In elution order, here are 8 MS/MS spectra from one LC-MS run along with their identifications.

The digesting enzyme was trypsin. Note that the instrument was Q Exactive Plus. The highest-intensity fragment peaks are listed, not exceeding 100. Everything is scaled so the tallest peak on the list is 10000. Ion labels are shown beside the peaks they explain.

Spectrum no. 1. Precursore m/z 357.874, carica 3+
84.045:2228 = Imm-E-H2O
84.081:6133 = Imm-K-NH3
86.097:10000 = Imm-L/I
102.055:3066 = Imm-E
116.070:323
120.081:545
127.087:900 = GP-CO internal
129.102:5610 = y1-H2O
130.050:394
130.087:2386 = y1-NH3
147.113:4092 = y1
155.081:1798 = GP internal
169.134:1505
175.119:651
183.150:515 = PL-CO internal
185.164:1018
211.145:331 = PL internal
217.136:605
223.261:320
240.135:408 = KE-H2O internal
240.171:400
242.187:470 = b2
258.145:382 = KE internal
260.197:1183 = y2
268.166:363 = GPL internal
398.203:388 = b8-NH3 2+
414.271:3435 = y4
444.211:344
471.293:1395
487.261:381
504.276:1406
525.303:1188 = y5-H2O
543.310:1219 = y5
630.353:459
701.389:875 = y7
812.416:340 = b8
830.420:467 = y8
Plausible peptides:
1. IKEASEGPLK (0.99)

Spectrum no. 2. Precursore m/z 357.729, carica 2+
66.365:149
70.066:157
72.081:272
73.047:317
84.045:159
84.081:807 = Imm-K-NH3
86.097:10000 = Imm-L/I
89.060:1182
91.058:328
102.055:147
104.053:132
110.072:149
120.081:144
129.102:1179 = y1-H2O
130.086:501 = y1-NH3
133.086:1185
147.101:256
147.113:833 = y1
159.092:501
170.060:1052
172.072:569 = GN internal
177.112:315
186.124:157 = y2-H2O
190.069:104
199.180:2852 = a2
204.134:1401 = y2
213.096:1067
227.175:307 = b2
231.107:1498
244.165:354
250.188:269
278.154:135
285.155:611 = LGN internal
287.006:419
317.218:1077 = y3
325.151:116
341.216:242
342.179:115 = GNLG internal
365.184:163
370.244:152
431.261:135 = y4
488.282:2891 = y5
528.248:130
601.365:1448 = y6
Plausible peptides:
1. LLGNLGK (0.99)

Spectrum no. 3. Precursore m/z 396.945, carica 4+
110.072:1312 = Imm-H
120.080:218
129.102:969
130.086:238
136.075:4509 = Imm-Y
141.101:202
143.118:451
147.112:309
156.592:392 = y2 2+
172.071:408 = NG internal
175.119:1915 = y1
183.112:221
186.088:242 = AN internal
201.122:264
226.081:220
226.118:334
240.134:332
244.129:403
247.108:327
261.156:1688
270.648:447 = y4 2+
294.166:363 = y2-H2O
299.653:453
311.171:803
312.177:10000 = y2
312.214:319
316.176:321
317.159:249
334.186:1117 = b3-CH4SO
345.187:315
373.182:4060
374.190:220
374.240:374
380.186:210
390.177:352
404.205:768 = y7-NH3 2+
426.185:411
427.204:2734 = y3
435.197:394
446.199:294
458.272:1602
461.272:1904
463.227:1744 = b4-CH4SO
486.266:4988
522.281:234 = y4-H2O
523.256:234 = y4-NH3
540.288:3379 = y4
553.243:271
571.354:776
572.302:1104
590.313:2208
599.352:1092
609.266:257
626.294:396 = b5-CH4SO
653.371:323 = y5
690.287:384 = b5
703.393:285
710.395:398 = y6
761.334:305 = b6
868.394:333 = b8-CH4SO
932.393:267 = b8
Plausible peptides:
1. M[Oxidation]LHEYANGLLDHR (0.99)
Apparently also in the isolation window: RSELLESLNK [z=3] - 147.112 [y1], 261.156 [y2], 373.182 [b3], 374.240 [y3], 461.272 [y4], 486.266 [b4], 590.313 [y5], 599.352 [b5], 703.393 [y6]

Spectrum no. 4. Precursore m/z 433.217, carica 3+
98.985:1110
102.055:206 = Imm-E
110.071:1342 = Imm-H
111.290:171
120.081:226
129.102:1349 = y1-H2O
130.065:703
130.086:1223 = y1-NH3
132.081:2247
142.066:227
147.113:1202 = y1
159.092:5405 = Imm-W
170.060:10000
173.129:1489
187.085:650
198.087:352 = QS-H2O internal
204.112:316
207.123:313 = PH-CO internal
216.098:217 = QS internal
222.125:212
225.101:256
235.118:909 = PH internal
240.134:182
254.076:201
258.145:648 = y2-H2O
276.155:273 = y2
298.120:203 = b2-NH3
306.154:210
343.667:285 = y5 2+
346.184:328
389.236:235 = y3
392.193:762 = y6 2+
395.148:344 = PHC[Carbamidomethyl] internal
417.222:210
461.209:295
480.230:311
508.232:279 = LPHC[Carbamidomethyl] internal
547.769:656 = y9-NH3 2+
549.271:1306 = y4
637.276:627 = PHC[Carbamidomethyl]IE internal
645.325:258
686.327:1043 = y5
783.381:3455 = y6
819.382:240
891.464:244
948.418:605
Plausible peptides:
1. WQSLPHC[Carbamidomethyl]IEK (0.99)

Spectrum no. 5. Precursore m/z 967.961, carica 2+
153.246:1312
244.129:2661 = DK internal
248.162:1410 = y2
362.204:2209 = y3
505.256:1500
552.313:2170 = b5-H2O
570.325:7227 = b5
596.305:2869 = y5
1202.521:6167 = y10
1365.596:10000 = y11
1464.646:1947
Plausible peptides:
1. LNDKVYSQDFEAYNTK (0.90)

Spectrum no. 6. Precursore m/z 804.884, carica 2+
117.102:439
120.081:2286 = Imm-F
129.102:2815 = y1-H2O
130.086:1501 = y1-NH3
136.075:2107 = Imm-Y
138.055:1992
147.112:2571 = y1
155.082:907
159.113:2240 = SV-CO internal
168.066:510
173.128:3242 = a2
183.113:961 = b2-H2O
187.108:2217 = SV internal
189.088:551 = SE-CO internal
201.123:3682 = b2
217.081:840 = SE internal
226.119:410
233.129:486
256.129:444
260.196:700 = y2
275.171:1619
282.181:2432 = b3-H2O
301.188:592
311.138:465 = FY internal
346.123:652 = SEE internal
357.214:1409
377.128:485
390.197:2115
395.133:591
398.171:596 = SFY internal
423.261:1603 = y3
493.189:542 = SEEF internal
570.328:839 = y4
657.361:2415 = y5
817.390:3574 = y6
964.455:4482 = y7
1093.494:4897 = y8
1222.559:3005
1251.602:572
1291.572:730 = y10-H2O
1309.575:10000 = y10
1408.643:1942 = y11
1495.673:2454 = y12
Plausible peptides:
1. ISVSEEFC[Carbamidomethyl]SFYLK (0.99)

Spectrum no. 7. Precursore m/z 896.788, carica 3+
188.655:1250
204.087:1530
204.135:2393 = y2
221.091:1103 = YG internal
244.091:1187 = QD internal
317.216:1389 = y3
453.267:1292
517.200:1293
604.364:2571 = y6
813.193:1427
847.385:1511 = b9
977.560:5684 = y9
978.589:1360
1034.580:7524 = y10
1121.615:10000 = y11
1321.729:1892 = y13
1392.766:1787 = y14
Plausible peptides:
1. LAQDGGGFTYGTQASLSGPYLTSVLGK (0.90)

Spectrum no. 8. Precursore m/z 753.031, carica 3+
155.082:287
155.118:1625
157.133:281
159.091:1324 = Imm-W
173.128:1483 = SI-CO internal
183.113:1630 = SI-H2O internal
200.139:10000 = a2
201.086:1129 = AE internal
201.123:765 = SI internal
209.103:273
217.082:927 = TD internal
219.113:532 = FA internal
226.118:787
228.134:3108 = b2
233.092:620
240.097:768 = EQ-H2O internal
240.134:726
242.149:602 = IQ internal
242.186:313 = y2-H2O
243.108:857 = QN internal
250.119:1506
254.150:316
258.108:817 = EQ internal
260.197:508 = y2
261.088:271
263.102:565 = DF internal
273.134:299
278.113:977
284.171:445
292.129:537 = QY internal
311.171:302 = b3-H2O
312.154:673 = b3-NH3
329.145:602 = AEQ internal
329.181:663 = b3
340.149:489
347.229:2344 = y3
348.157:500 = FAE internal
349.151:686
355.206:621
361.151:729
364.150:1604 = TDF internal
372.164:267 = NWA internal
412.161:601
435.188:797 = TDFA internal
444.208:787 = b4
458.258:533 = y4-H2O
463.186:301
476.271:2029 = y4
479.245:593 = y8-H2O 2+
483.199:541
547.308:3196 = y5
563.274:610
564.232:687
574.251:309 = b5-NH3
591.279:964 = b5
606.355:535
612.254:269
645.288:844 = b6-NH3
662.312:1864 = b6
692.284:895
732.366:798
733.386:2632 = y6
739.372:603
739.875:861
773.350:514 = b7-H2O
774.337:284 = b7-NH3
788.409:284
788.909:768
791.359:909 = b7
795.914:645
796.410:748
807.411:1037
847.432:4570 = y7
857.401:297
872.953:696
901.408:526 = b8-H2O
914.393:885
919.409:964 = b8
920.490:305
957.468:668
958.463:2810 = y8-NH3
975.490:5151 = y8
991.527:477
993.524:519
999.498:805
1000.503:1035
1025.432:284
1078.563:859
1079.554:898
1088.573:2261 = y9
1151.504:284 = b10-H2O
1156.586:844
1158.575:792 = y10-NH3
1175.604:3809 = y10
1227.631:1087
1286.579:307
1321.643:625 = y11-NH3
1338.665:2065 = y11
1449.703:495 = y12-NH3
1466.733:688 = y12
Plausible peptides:
1. NITDFAEQYSIQNWAESIK (0.99)